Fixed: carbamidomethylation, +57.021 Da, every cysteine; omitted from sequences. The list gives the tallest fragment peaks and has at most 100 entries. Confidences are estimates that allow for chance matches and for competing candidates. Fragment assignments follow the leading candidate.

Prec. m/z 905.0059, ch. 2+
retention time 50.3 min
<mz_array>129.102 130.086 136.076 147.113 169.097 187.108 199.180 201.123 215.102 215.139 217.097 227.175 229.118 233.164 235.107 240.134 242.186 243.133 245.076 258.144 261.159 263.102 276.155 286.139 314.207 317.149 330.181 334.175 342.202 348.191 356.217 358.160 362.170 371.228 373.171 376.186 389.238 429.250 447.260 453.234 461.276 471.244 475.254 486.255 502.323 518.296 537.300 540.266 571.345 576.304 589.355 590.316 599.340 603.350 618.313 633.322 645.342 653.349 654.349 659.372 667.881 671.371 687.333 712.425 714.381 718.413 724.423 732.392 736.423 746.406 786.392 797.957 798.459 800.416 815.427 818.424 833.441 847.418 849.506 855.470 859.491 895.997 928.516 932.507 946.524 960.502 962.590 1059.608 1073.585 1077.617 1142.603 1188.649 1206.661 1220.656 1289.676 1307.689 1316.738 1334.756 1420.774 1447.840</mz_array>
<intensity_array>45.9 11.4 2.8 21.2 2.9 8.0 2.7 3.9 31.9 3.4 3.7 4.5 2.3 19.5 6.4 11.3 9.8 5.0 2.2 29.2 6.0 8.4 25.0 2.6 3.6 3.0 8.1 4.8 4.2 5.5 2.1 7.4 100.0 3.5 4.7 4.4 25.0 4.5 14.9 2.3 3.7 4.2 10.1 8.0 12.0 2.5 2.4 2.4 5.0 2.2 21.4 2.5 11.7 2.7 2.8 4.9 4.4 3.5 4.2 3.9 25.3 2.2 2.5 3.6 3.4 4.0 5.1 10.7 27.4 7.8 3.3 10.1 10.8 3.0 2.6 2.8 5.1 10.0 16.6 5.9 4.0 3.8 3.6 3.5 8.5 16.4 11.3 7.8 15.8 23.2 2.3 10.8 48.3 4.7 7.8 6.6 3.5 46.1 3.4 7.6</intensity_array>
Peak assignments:
129.102	y(1)-H2O+
130.086	y(1)-NH3+
147.113	y(1)+
187.108	a(2)+
199.180	int. LI-CO
201.123	int. SL
215.102	b(2)+
215.139	int. LE-CO
217.097	int. FS-H2O
227.175	int. LI
229.118	int. DL
233.164	int. FI-CO
235.107	int. FS
242.186	int. IK
243.133	int. LE
245.076	int. ED
258.144	y(2)-H2O+
261.159	int. FI
263.102	int. DF
276.155	y(2)+
314.207	int. SLL
330.181	int. IFS-H2O
334.175	a(3)+
342.202	int. DLI
348.191	int. IFS
356.217	int. LLE
358.160	int. EDL
362.170	b(3)+
371.228	y(3)-H2O+
373.171	int. KED
376.186	int. DFI
389.238	y(3)+
447.260	a(4)+
461.276	int. LIFS
471.244	int. EDLI
475.254	b(4)+
486.255	int. IKED
502.323	y(4)+
518.296	int. FIKE
537.300	b(9)++
571.345	y(5)-H2O+
589.355	y(5)+
603.350	b(5)+
645.342	b(11)-H2O++
654.349	b(11)++
659.372	y(11)-NH3++
667.881	y(11)++
714.381	b(6)-H2O+
718.413	y(6)-H2O+
724.423	y(12)++
732.392	b(6)+
736.423	y(6)+
797.957	y(13)++
798.459	y(13)++ 13C
847.418	b(7)+
849.506	y(7)+
855.470	y(14)++
895.997	parent-H2O++
932.507	a(8)+
960.502	b(8)+
962.590	y(8)+
1059.608	y(9)-H2O+
1073.585	b(9)+
1077.617	y(9)+
1188.649	y(10)-H2O+
1206.661	y(10)+
1220.656	b(10)+
1289.676	b(11)-H2O+
1307.689	b(11)+
1316.738	y(11)-H2O+
1334.756	y(11)+
1420.774	b(12)+
1447.840	y(12)+
Matches: {"VDFIKEDLIFSLLEK": "high"}
Mods: none | Explained intensity: 89% | Backbone bonds with an ion: 14 of 14 | Organism: Acetivibrio thermocellus | Precursor neutral mass: 1807.997 Da

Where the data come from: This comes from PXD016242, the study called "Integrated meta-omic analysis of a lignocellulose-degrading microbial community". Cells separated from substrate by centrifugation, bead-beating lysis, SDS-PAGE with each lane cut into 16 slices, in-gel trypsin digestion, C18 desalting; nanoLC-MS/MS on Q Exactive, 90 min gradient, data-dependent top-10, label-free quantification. Conditions of this sample: organism: SEM1b microbial consortium (Ruminiclostridium thermocellum, Coprothermobacter proteolyticus, Methanothermobacter thermautotrophicus and others); material: cells from culture; medium: spruce cellulose medium; time: 18 h. Proteolysis: trypsin. Which instrument and fragmentation? Q Exactive and HCD.